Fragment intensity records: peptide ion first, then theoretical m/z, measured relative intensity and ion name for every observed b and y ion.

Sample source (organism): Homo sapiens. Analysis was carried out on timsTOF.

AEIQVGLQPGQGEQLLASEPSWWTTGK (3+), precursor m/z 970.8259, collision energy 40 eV
305.182	28	y3+
314.171	38	b3+
406.230	35	y4+
433.214	34	y7++
442.230	25	b4+
481.740	54	y8++
541.298	100	b5+
589.777	40	y10++
592.309	31	y5+
598.320	31	b6+
711.404	34	b7+
738.380	39	y13++
778.388	18	y6+
802.409	23	y14++
839.462	39	b8+
895.441	9	y16++
962.473	46	y8+
993.536	28	b10+
1036.508	61	y19++
1091.516	32	y9+
1100.537	23	y20++
1178.548	33	y10+
1235.124	21	y23++
1249.585	5	y11+
1362.669	19	y12+
1475.753	19	y13+

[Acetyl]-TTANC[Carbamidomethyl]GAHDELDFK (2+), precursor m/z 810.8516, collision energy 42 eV
294.181	68	y2+
316.150	100	b3+
647.245	22	b6+
651.335	79	y5+
766.362	41	y6+
903.421	58	y7+
1031.479	50	y9+
1099.411	45	b10+
1191.510	66	y10+

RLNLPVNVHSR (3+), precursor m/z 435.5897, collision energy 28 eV
262.151	31	y2+
384.235	63	b3+
399.210	47	y3+
453.780	9	b8++
497.319	52	b4+
498.278	100	y4+
612.321	82	y5+
693.441	34	b6+
711.390	49	y6+
807.484	22	b7+
808.442	24	y7+

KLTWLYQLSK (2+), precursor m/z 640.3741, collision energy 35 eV
234.145	70	y2+
347.229	34	y3+
475.287	50	y4+
638.351	50	y5+
642.397	79	b5+
751.435	100	y6+
805.461	7	b6+
933.519	43	b7+
937.514	45	y7+
1038.562	31	y8+
1046.603	53	b8+
1151.646	23	y9+

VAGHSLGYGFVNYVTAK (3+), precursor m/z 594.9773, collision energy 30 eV
319.198	37	y3+
365.193	10	b4+
418.266	24	y4+
421.711	18	b9++
452.225	14	b5+
471.258	14	y8++
495.246	12	b10++
544.780	11	b11++
565.309	5	b6+
581.301	19	y10++
581.329	25	y5+
601.801	2	b12++
622.331	42	b7+
695.372	100	y6+
778.399	18	y14++
783.391	13	b15++
785.394	25	b8+
794.441	35	y7+
806.910	19	y15++
842.416	73	b9+
842.428	21	y16++
941.509	17	y8+
989.484	29	b10+
998.531	5	y9+
1088.552	7	b11+
1202.595	4	b12+

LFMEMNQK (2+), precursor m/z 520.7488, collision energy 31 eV
261.160	50	b2+
275.171	72	y2+
389.214	55	y3+
520.255	100	y4+
521.243	21	b4+
649.297	59	y5+
780.338	89	y6+
927.406	45	y7+

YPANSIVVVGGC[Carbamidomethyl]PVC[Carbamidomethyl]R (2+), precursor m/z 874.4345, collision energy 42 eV
332.160	66	b3+
335.150	36	y2+
434.218	45	y3+
446.203	52	b4+
531.271	6	y4+
533.235	57	b5+
646.320	100	b6+
691.301	25	y5+
745.388	35	b7+
748.323	37	y6+
805.344	47	y7+
844.456	22	b8+
904.413	53	y8+
943.525	27	b9+
1000.546	36	b10+
1003.481	31	y9+
1102.550	34	y10+
1215.634	16	y11+
1217.598	37	b12+
1302.666	26	y12+
1413.719	23	b14+